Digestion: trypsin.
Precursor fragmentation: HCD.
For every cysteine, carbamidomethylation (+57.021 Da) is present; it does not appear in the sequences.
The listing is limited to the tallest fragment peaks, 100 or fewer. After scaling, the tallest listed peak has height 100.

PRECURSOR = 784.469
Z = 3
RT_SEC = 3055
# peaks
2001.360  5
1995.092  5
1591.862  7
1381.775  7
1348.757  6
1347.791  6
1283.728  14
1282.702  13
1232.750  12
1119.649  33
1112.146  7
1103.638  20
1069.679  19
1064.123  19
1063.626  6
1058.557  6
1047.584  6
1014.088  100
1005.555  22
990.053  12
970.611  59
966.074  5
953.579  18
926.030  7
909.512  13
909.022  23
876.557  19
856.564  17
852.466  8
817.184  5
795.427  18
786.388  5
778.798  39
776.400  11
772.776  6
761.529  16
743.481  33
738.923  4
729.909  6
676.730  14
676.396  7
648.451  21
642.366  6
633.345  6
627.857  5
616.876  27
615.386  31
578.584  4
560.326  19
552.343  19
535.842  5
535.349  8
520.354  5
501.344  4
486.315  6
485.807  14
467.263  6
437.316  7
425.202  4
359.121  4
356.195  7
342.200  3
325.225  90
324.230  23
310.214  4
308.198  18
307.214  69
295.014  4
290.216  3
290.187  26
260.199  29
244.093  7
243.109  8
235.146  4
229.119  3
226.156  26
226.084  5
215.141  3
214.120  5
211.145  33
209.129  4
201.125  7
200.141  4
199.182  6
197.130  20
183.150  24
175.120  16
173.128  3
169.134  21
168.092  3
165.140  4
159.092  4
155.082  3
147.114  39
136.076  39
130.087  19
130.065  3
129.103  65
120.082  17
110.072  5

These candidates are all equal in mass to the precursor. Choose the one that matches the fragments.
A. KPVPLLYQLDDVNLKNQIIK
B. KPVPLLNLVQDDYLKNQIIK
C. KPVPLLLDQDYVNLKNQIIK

Final answer: C, KPVPLLLDQDYVNLKNQIIK. The b and y ions that match come to 23 for A, 17 for B and 29 for C.

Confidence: 99%
What each peak is: y1-H2O at 129.103 | y1-NH3 at 130.087 | immonium Y at 136.076 | y1 at 147.114 | int. PV-CO at 169.134 | int. PL-CO at 183.150 | int. PV at 197.130 | int. LD-CO at 201.125 | b2-NH3 at 209.129 | int. PL at 211.145 | int. VN at 214.120 | b2 at 226.156 | int. LD at 229.119 | int. NQ at 243.109 | int. DQ at 244.093 | y2 at 260.199 | b3-H2O at 307.214 | y5²⁺ at 308.198 | int. VPL at 310.214 | int. PLL at 324.230 | b3 at 325.225 | int. NQI at 356.195 | int. DQD at 359.121 | int. PLLL at 437.316 | y8²⁺ at 485.807 | y4 at 501.344 | int. PVPLL at 520.354 | y9²⁺ at 535.349 | int. PLLLD at 552.343 | b10²⁺ at 560.326 | y5 at 615.386 | y10²⁺ at 616.876 | b11-NH3²⁺ at 633.345 | b6 at 648.451 | y17³⁺ at 676.396 | y17³⁺ M+1 at 676.730 | y12-NH3²⁺ at 729.909 | y6 at 743.481 | b7 at 761.529 | p-NH3³⁺ at 778.798 | y14²⁺ at 852.466 | y7 at 856.564 | b8 at 876.557 | y15²⁺ at 909.022 | b16²⁺ at 926.030 | y8-NH3 at 953.579 | y8 at 970.611 | b17²⁺ at 990.053 | y17-NH3²⁺ at 1005.555 | y17²⁺ at 1014.088 | y18²⁺ at 1063.626 | y9 at 1069.679 | y19-NH3²⁺ at 1103.638 | y19²⁺ at 1112.146 | b10 at 1119.649 | y10 at 1232.750 | b11 at 1282.702 | y11 at 1347.791 | b12 at 1381.775 | b14-NH3 at 1591.862